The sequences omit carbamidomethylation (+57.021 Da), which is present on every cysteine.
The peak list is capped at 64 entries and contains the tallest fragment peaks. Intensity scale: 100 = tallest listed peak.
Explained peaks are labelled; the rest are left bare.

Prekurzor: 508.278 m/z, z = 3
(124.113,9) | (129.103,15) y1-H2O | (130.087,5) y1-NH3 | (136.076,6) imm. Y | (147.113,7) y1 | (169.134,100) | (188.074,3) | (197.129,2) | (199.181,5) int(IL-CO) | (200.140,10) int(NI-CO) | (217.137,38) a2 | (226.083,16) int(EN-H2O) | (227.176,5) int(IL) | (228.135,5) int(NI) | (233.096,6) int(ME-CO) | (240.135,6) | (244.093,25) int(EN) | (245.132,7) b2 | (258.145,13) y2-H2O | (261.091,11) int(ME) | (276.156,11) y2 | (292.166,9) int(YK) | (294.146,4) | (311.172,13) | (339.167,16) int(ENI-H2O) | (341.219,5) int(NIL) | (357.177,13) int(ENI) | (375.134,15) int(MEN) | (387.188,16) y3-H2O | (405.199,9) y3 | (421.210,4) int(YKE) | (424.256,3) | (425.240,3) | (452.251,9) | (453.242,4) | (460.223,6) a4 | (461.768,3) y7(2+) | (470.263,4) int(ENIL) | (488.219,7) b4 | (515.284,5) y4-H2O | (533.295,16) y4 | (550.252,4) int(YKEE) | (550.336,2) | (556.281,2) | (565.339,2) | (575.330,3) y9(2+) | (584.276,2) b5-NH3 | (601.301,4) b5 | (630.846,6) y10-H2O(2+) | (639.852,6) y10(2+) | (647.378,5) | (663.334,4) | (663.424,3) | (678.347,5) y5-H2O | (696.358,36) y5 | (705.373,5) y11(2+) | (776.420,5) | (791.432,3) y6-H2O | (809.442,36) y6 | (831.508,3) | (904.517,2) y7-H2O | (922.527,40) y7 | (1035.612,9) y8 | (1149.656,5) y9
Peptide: LMENILLYKEEK [0.99]
Bond coverage: 11 of 11 | Protein: Interleukin-1 receptor-associated kinase-like 2 (IRAK2, O43187) | Position in protein: 605-616 | Observed mass: 1521.812 Da | Residues the ladder does not order: none

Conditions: Sample organism: Homo sapiens. Digestion: trypsin. MS2 fragmentation method: HCD.